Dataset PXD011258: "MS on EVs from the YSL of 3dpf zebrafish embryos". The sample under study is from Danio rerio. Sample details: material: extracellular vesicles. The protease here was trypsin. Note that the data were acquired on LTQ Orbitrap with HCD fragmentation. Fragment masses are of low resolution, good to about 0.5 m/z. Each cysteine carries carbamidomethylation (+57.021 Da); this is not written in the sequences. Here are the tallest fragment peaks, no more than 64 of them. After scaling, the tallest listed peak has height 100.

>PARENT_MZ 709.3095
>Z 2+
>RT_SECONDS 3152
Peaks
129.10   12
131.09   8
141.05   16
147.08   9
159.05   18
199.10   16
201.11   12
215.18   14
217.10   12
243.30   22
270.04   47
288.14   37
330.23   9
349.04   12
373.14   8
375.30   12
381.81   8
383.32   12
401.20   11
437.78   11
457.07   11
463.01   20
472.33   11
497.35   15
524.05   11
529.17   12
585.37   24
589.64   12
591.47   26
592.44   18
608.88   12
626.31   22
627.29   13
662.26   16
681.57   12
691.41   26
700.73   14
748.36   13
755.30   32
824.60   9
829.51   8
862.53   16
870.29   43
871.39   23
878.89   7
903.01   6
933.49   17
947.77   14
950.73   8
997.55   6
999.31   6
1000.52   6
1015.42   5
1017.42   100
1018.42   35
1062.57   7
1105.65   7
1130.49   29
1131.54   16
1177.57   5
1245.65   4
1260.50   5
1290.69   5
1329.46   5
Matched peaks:
m/z 147.08: y1
m/z 349.04: y3
m/z 626.31: y5
m/z 755.30: y6
m/z 870.29: y7
m/z 1017.42: y8
m/z 1130.49: y9
m/z 159.05: b2
m/z 288.14: b3
m/z 401.20: b4
m/z 129.10: y1-H2O
m/z 999.31: y8-H2O
m/z 1329.46: y11-NH3
m/z 141.05: b2-H2O
m/z 270.04: b3-H2O
m/z 383.32: b4-H2O
m/z 131.09: a2
m/z 373.14: a4
m/z 871.39: y7 isotope
m/z 1018.42: y8 isotope
m/z 1131.54: y9 isotope
Assignment: ASEIFDEYNSDK
Certainty: confident, 99%
Mods: none; Formula: C61H88N14O25; Precursor mass error: -0.0 ppm; Share of listed intensity explained: 49%; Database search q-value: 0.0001; Taxon: Danio rerio; Measured neutral mass: 1416.604 Da; Order not shown by the fragments: A1-S2, Y8-N9, S10-D11